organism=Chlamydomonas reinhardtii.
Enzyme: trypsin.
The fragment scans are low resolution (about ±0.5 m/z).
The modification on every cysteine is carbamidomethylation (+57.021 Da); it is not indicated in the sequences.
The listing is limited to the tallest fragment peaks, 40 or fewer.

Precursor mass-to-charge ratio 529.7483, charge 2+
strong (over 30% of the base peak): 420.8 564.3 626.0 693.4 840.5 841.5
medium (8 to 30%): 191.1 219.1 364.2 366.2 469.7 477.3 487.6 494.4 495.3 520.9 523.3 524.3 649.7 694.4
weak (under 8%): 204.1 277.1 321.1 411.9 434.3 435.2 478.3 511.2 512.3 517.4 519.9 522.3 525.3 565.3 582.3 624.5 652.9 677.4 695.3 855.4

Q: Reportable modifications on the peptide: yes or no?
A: No modifications to list.

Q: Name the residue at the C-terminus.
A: Residue: lysine (K).

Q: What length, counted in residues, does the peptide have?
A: It contains 9 residues.

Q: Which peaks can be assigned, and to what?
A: 204.1 -> y2 | 364.2 -> y3 | 477.3 -> y4 | 564.3 -> y5 | 693.4 -> y6 | 840.5 -> y7 | 420.8 -> y7^2 | 494.4 -> y8^2 | 219.1 -> b2 | 366.2 -> b3 | 495.3 -> b4 | 582.3 -> b5 | 695.3 -> b6 | 855.4 -> b7 | 677.4 -> b6-H2O | 191.1 -> a2 | 520.9 -> parent-H2O^2 | 478.3 -> y4 13C | 565.3 -> y5 13C | 694.4 -> y6 13C | 841.5 -> y7 13C

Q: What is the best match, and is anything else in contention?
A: AFFESLCGK (0.99)

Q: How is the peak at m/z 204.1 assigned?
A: That peak, m/z 204.1, is y2: the last 2 residues (GK), charge 1+.

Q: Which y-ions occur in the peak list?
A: y2, y3, y4, y5, y6, y7 and y8.

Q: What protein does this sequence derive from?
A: RRM domain-containing protein (CHLRE_10g439700v5, A8IIL8), residues 310 to 318.

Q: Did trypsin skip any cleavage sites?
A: Zero missed sites.